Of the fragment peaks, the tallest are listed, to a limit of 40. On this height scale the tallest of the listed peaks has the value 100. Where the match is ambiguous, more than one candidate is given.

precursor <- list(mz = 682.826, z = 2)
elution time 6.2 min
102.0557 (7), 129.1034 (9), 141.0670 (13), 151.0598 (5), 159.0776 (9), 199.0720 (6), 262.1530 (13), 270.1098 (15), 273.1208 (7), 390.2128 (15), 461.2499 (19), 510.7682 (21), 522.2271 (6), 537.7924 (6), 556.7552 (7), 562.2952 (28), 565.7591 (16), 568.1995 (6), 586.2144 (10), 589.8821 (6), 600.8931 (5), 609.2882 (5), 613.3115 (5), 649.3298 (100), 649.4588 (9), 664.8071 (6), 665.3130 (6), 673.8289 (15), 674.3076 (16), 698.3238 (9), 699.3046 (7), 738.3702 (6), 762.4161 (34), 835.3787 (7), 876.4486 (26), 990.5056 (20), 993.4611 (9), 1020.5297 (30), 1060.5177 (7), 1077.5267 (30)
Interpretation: GTESNNLSTAQSR
P(correct): 99%
Share of listed intensity explained: 60% | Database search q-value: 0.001 | Protein: Flagellin (DEACI_2053, A0A8S0Y4S5) | Location: 231-243 | Measured neutral mass: 1363.637 Da | Termini: one end was not made by the enzyme
Matched peaks: 649.3298: y6, 762.4161: y7, 1077.5267: y10, 562.2952: y5, 990.5056: y9, 461.2499: y4, 390.2128: y3, 270.1098: b3-18, 673.8289: precursor-18(2+), 262.1530: y2, 141.0670: b2-18, 586.2144: b6-17, 159.0776: b2, 102.0557: immonium E, 1060.5177: y10-17, 699.3046: b7-17

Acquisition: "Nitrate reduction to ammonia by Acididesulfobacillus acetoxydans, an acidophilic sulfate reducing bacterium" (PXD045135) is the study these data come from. The analysed material came from Acididesulfobacillus acetoxydans. Experimental condition: strain: DSM 29876; material: cells; medium: anoxic basal medium with glycerol and yeast extract; time: mid-exponential phase; treatment: nitrate as electron acceptor (20 mM nitrate). Protein digestion was performed with trypsin. Note that the data were acquired on Orbitrap Exploris 480 with HCD fragmentation.